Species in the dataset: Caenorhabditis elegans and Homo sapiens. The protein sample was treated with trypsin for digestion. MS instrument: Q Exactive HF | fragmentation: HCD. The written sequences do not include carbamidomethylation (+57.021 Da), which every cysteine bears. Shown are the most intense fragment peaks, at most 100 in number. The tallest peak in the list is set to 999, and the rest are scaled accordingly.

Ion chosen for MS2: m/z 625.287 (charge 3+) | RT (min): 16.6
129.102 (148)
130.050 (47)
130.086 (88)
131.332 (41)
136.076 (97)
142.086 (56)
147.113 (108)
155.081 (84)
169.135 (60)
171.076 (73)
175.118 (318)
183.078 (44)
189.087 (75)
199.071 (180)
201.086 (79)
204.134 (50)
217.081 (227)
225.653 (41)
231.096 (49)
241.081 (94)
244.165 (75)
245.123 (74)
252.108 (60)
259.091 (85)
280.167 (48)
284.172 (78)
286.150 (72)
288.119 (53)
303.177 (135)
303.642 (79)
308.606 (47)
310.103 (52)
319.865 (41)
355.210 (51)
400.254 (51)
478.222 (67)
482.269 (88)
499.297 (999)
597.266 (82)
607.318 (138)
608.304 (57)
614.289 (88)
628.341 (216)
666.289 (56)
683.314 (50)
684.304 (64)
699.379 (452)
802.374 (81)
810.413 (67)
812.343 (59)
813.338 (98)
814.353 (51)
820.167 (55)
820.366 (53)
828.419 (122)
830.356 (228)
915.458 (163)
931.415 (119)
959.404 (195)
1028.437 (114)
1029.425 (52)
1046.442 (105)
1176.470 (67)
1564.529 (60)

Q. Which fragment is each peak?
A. 499.297: y4 | 699.379: y6 | 175.118: y1 | 830.356: b7 | 217.081: ES internal | 628.341: y5 | 959.404: b8 | 199.071: ES-H2O internal | 915.458: y8 | 303.177: y2 | 828.419: y7 | 931.415: a8 | 1028.437: b9-H2O | 1046.442: b9 | 813.338: b7-NH3 | 241.081: EE-H2O internal | 614.289: b5 | 482.269: y4-NH3 | 259.091: EE internal | 597.266: b5-NH3 | 201.086: EA internal | 189.087: ES-CO internal | 286.150: y2-NH3 | 810.413: y7-H2O | 812.343: b7-H2O | 288.119: SEA internal | 683.314: b6-H2O | 231.096: EE-CO internal | 183.078: b2-NH3

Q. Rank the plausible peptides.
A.
#1 QAREESEESEAEPVQR: confident

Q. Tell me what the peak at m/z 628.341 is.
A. At m/z 628.341: y5, corresponding to the last 5 residues (EPVQR), charge 1+.

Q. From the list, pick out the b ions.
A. b5, b7, b8 and b9.

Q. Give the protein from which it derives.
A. HIRA-interacting protein 3 (HIRIP3, Q9BW71, Homo sapiens), residues 191 to 206.